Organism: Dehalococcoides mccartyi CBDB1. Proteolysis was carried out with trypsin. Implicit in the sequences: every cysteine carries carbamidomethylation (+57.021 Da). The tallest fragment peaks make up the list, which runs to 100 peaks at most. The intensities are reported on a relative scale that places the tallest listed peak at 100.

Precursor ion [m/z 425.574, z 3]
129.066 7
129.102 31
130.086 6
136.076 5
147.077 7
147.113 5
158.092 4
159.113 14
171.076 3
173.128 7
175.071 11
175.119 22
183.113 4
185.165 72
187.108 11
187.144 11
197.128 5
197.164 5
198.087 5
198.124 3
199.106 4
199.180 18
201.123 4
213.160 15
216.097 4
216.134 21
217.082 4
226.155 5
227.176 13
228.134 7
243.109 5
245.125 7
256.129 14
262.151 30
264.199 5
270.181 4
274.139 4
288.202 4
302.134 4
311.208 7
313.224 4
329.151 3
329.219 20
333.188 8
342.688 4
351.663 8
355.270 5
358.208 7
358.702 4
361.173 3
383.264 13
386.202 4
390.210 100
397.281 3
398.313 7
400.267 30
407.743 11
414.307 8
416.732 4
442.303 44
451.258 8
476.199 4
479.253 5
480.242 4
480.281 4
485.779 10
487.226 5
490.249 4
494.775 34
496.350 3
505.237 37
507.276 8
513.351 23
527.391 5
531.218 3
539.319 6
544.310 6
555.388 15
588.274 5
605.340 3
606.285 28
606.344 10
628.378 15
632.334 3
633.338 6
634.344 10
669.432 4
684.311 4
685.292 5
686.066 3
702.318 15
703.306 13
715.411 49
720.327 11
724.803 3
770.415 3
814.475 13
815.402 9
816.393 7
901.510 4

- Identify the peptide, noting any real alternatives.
  1) SKIIINTDGASR	firm

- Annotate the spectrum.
    158.092 y1-NH3
  175.119 y1
  198.087 internal GAS-H2O
  198.124 b2-H2O
  199.106 b2-NH3
  216.097 internal GAS
  216.134 b2
  245.125 y2-NH3
  262.151 y2
  311.208 b3-H2O
  329.219 b3
  333.188 y3
  351.663 y7-H2O^2
  355.270 internal KII
  390.210 y4
  414.307 a4
  442.303 b4
  487.226 y5-H2O
  505.237 y5
  527.391 a5
  555.388 b5
  588.274 y6-H2O
  606.285 y6
  669.432 b6
  702.318 y7-H2O
  703.306 y7-NH3
  720.327 y7
  815.402 y8-H2O
  816.393 y8-NH3